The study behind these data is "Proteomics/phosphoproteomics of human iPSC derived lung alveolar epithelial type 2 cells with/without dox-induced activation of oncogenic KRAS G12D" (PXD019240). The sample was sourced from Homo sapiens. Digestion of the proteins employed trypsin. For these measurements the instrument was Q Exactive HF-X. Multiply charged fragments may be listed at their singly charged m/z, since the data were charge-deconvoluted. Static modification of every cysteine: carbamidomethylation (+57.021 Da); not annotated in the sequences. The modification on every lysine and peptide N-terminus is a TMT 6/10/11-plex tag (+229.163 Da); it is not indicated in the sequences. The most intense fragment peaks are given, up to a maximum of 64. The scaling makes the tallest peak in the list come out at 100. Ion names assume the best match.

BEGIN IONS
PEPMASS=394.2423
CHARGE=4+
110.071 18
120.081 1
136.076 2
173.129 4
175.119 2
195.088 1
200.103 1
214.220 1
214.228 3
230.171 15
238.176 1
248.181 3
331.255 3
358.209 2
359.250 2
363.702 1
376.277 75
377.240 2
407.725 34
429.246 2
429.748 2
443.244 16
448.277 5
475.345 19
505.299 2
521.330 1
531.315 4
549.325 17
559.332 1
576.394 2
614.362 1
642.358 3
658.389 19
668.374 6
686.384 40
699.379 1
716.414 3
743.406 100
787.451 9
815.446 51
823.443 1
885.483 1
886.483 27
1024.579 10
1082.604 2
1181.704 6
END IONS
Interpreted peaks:
110.071	H immonium
120.081	F immonium
195.088	HG internal
200.103	GAA internal
230.171	cleaved tag
238.176	y2(2+)
359.250	y1-NH3
376.277	y1
377.240	b1
407.725	b6(2+)
443.244	b7(2+)
448.277	b2
475.345	y2
521.330	a3
531.315	b3-H2O
549.325	b3
576.394	y3
658.389	a4
668.374	b4-H2O
686.384	b4
743.406	b5
885.483	b7
Rank 1: FATHGAALTVK [confident, 99%]
Mods: only the fixed ones; Monoisotopic mass: 1572.9394 Da; Error: +0.5 ppm; Bond coverage: 10 of 10; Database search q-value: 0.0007; Species: Homo sapiens; Precursor neutral mass: 1572.940 Da